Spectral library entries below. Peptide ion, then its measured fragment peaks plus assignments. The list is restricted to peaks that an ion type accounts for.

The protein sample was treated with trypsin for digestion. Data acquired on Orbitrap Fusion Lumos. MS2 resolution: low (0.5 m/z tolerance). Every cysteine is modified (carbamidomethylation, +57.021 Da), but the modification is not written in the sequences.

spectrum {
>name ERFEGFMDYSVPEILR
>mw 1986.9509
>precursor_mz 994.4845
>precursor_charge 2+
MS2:
* 120.14; 100.0 "imm F"
* 136.04; 19.0 "imm Y"
* 158.07; 11.6 "y1-NH3"
* 175.12; 73.5 "y1"
* 269.11; 24.5 "b2-NH3"
* 286.13; 18.2 "b2"
* 401.39; 32.0 "y3"
* 506.87; 7.6 "b8(2+)"
* 534.28; 10.4 "a4"
* 562.23; 21.4 "b4"
* 610.29; 18.1 "y5-NH3"
* 627.33; 44.9 "y5"
* 628.27; 15.3 "y5+i"
* 813.45; 13.6 "y7"
* 814.35; 9.2 "y7+i"
* 930.38; 30.8 "y15(2+)"
* 976.53; 30.3 "y8"
* 977.52; 13.8 "y8+i"
}
Probability correct: 99%

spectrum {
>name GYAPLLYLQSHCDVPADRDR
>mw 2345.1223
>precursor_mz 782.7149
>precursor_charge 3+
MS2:
* 136.08; 24.1 "imm Y"
* 158.09; 16.8 "y1-NH3"
* 175.19; 48.6 "y1"
* 193.13; 100.0 "a2"
* 221.11; 60.6 "b2"
* 290.09; 13.7 "y2"
* 292.09; 14.6 "b3"
* 415.05; 51.8 "y7(2+)"
* 428.25; 14.6 "y3-H2O"
* 446.28; 10.9 "y3"
* 552.29; 10.9 "y9(2+)"
* 664.40; 28.0 "y11(2+)"
* 712.36; 16.0 "y6-NH3"
* 728.60; 37.6 "y12(2+)"
* 785.06; 48.1 "y13(2+)"
* 810.36; 14.1 "y7-H2O"
* 828.37; 16.4 "y7"
* 923.31; 93.6 "y15(2+)"
}
Probability correct: 99%

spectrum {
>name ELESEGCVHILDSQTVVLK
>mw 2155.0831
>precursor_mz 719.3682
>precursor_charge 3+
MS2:
* 102.06; 28.5 "a1"
* 110.04; 15.9 "imm H"
* 147.06; 21.7 "y1"
* 215.14; 100.0 "a2"
* 243.09; 26.8 "b2"
* 260.11; 33.8 "y2"
* 354.15; 8.8 "b3-H2O"
* 359.29; 15.2 "y3"
* 441.13; 7.9 "b4-H2O"
* 559.30; 14.0 "y5"
* 627.14; 20.4 "y11(2+) or b6-H2O"
* 645.18; 8.2 "b6"
* 774.47; 9.7 "y7"
* 784.68; 15.0 "y14(2+)"
* 799.22; 10.5 "b14(2+)"
* 889.41; 10.6 "y8"
* 893.34; 30.7 "y16(2+)"
}
Probability correct: 99%

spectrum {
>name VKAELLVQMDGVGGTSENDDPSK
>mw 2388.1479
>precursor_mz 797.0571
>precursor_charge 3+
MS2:
* 104.13; 9.1 "imm M"
* 129.12; 51.0 "y1-H2O"
* 147.13; 15.1 "y1"
* 216.14; 11.1 "y2-H2O"
* 228.12; 29.6 "b2"
* 234.13; 19.9 "y2"
* 299.24; 10.5 "b3"
* 313.15; 11.9 "y3-H2O"
* 314.10; 24.4 "y3-NH3"
* 331.17; 100.0 "y3"
* 428.22; 17.9 "b4"
* 446.24; 21.5 "y4"
* 447.18; 8.3 "y4+i"
* 513.35; 10.7 "a5"
* 541.30; 16.2 "b5"
* 544.22; 8.1 "y5-NH3"
* 561.11; 20.0 "y5"
* 626.38; 16.6 "a6"
* 654.36; 37.9 "b6"
* 655.40; 18.0 "b6+i"
* 658.30; 7.5 "y6-NH3"
* 675.24; 25.6 "y6"
* 676.32; 10.7 "y6+i"
* 753.46; 36.9 "b7"
* 754.54; 17.1 "b7+i"
* 804.34; 14.3 "y7"
* 805.20; 7.5 "y7+i"
* 881.53; 18.9 "b8"
* 882.50; 7.8 "b8+i"
* 891.37; 31.2 "y8"
* 892.35; 16.4 "y8+i"
}
Probability correct: 99%

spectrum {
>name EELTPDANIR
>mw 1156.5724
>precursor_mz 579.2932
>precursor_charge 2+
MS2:
* 102.13; 2.3 "a1"
* 175.14; 5.4 "y1"
* 231.12; 12.0 "a2"
* 241.07; 9.5 "b2-H2O"
* 259.17; 23.2 "b2"
* 343.25; 19.2 "y6(2+)"
* 354.16; 7.6 "b3-H2O"
* 372.16; 5.1 "b3"
* 402.22; 2.0 "y3"
* 455.16; 11.5 "b4-H2O"
* 456.07; 1.3 "b4-H2O+i"
* 473.29; 30.3 "y4"
* 474.17; 1.2 "y4+i"
* 588.29; 10.4 "y5"
* 685.32; 100.0 "y6"
* 686.42; 2.2 "y6+i"
* 786.35; 23.3 "y7"
* 899.46; 13.6 "y8"
}
Probability correct: 99%

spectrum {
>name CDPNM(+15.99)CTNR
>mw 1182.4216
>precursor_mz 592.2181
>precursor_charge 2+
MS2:
* 133.07; 29.4 "a1"
* 158.10; 22.3 "y1-NH3"
* 175.09; 46.8 "y1"
* 276.07; 43.7 "b2"
* 454.73; 100.0 "y7(2+)"
* 550.17; 50.9 "y4"
* 583.33; 47.0 "precursor-H2O(2+)"
* 697.16; 51.4 "y5"
* 811.42; 43.6 "y6"
* 891.35; 16.9 "y7-NH3"
* 908.29; 43.4 "y7"
}
Probability correct: 99%